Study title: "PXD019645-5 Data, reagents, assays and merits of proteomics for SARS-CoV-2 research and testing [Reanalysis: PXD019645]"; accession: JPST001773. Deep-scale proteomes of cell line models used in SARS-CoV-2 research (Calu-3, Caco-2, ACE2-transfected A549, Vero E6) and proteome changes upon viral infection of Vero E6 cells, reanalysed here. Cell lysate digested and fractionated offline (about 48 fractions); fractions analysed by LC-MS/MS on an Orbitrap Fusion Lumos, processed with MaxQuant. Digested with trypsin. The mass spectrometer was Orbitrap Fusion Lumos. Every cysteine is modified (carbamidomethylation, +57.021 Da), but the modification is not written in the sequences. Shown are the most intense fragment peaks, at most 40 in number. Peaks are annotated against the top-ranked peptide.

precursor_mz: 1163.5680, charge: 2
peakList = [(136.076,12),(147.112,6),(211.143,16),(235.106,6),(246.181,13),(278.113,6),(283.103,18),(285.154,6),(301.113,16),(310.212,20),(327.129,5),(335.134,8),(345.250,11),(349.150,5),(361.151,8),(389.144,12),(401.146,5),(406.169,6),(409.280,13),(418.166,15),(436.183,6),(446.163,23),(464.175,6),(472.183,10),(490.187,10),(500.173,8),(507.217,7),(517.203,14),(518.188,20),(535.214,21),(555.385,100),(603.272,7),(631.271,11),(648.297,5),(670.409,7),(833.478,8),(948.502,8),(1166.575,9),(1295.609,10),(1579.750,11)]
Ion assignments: 147.112 = y1, 246.181 = y2, 345.250 = y3, 555.385 = y5, 670.409 = y6, 833.478 = y7, 948.502 = y8, 1166.575 = y10, 1295.609 = y11, 1579.750 = y14, 301.113 = b3, 464.175 = b4, 535.214 = b5, 648.297 = b6, 283.103 = b3-H2O, 446.163 = b4-H2O, 517.203 = b5-H2O, 518.188 = b5-NH3, 631.271 = b6-NH3, 436.183 = a4, 507.217 = a5, 211.143 = internal PL, 235.106 = internal YA, 278.113 = internal NY, 285.154 = internal VAN, 310.212 = internal PLV, 335.134 = internal GNY, 349.150 = internal NYA, 406.169 = internal GNYA, 409.280 = internal PLVV, 136.076 = immonium Y
Likeliest peptide: EGNYAIVANVESMDYDPLVVK, almost certain, 99%
Mods: none; Molecular formula: C103H160N24O35S; Calculated mass: 2325.1199 Da; Precursor mass error: +0.7 ppm; Bonds covered: 14 of 20; Order not fixed by the main ion series: E1-N3, A8-V10, S12-M13, P17-L18